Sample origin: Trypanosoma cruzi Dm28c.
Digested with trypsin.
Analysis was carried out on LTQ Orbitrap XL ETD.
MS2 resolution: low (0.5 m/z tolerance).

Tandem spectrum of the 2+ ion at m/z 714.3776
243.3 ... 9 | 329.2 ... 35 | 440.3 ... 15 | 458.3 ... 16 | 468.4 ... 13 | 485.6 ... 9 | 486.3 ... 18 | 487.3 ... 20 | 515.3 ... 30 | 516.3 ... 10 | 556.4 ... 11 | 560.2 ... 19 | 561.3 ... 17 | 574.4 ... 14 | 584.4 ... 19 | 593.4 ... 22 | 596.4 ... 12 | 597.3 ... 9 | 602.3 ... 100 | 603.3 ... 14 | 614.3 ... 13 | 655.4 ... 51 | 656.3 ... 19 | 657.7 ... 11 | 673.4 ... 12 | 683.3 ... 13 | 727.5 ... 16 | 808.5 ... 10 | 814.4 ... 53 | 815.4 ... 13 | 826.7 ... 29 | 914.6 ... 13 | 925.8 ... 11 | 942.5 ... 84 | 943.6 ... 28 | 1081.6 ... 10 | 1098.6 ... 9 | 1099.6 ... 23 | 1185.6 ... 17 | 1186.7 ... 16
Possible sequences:
1) LESGVQIVSGT[Formyl]PGR (prob. 0.70)
2) LESGVQIVS[Formyl]GTPGR (prob. 0.20)
Localization is not certain.
Source protein: Probable eukaryotic initiation factor 4A (TCDM_08391, V5ASE8)
Protein positions: 138-151
What each peak is (first sequence):
243.3 ... 9 "b2" | 329.2 ... 35 "y3" | 440.3 ... 15 "y4-18" | 458.3 ... 16 "y4 or a5" | 468.4 ... 13 "b5-18" | 485.6 ... 9 "?" | 486.3 ... 18 "b5" | 487.3 ... 20 "?" | 515.3 ... 30 "y5" | 516.3 ... 10 "y5 isotope" | 556.4 ... 11 "?" | 560.2 ... 19 "?" | 561.3 ... 17 "?" | 574.4 ... 14 "?" | 584.4 ... 19 "y6-18 or y12-18(2+)" | 593.4 ... 22 "y12(2+)" | 596.4 ... 12 "b6-18" | 597.3 ... 9 "?" | 602.3 ... 100 "y6" | 603.3 ... 14 "y6 isotope" | 614.3 ... 13 "b6" | 655.4 ... 51 "?" | 656.3 ... 19 "?" | 657.7 ... 11 "?" | 673.4 ... 12 "?" | 683.3 ... 13 "?" | 727.5 ... 16 "b7" | 808.5 ... 10 "b8-18" | 814.4 ... 53 "y8" | 815.4 ... 13 "y8 isotope" | 826.7 ... 29 "?" | 914.6 ... 13 "?" | 925.8 ... 11 "?" | 942.5 ... 84 "y9" | 943.6 ... 28 "y9 isotope" | 1081.6 ... 10 "b11-18 or y11-17" | 1098.6 ... 9 "y11" | 1099.6 ... 23 "b11" | 1185.6 ... 17 "y12" | 1186.7 ... 16 "?"